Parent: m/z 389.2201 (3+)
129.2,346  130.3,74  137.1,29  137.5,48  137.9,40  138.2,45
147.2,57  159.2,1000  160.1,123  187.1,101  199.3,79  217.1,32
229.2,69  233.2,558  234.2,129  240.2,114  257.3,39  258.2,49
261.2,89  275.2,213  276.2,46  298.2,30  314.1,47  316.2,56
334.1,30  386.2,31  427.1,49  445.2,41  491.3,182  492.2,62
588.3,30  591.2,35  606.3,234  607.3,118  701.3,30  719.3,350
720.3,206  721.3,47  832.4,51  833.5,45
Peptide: SVFIIDSEKK
Confidence in the match: 99%
Mods: none | Calculated monoisotopic mass: 1164.6390 Da | Error: -0.5 ppm | Bond coverage: 7 of 9 | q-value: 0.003 | Protein's organism: Trichodesmium erythraeum
Marked peaks:
129.2,346(?)  130.3,74(?)  137.1,29(?)  137.5,48(?)  137.9,40(?)  138.2,45(y2(2+))
147.2,57(y1)  159.2,1000(a2)  160.1,123(?)  187.1,101(b2)  199.3,79(?)  217.1,32(?)
229.2,69(?)  233.2,558(?)  234.2,129(?)  240.2,114(?)  257.3,39(y2-H2O)  258.2,49(y2-NH3)
261.2,89(?)  275.2,213(y2)  276.2,46(?)  298.2,30(?)  314.1,47(?)  316.2,56(b3-H2O)
334.1,30(b3)  386.2,31(y3-H2O)  427.1,49(?)  445.2,41(?)  491.3,182(y4)  492.2,62(y4+i)
588.3,30(y5-H2O)  591.2,35(?)  606.3,234(y5)  607.3,118(y5+i)  701.3,30(y6-H2O)  719.3,350(y6)
720.3,206(y6+i)  721.3,47(?)  832.4,51(y7)  833.5,45(?)

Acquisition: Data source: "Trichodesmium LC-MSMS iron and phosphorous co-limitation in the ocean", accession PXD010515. The sample was obtained from Trichodesmium erythraeum IMS101. Conditions of this sample: strain: IMS101. Cleavage enzyme: trypsin. Acquisition instrument: Orbitrap Fusion. Expect fragment mass errors of up to 0.5 m/z.